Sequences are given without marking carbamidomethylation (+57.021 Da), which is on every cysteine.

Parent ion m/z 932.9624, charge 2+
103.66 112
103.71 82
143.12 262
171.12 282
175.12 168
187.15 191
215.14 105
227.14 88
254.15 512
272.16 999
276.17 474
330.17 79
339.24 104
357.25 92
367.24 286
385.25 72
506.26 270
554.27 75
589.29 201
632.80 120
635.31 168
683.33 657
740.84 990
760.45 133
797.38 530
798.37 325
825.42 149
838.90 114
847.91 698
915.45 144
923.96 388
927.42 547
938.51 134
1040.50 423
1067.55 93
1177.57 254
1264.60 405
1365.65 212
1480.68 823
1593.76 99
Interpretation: GITIN[Deamidated]TSHIEYETETR, confident
Chemical formula: C79H125N21O31
Calculated monoisotopic mass: 1863.8850 Da
Backbone bonds with an ion: 13 of 15
Organism: Carnobacterium divergens
Residues whose order the peaks leave open: G1-I2, T13-E14
Identified fragments:
* 272.16 = b3
* 740.84 = y12++
* 1480.68 = y12
* 847.91 = y14++
* 683.33 = y11++
* 927.42 = y7
* 797.38 = y13++
* 254.15 = b3-H2O
* 276.17 = y2
* 1040.50 = y8
* 1264.60 = y10
* 923.96 = precursor-H2O++
* 798.37 = y6
* 367.24 = b4-H2O
* 171.12 = b2
* 506.26 = y4
* 143.12 = a2
* 1177.57 = y9
* 1365.65 = y11
* 589.29 = y9++
* 187.15 = internal IT-CO
* 175.12 = y1
* 635.31 = y5
* 825.42 = b8
* 938.51 = b9
* 632.80 = y10++
* 838.90 = y14-H2O++
* 215.14 = internal IT
* 1593.76 = y13
* 1067.55 = b10
* 357.25 = a4
* 330.17 = internal TIN[Deamidated]
* 385.25 = b4

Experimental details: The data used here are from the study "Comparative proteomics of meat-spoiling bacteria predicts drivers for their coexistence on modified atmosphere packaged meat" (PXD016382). The sample: material: bacterial cells; medium: meat simulation medium; time: exponential growth phase. Peptides were generated by digestion with trypsin. Data were collected with HCD fragmentation on Q Exactive HF-X.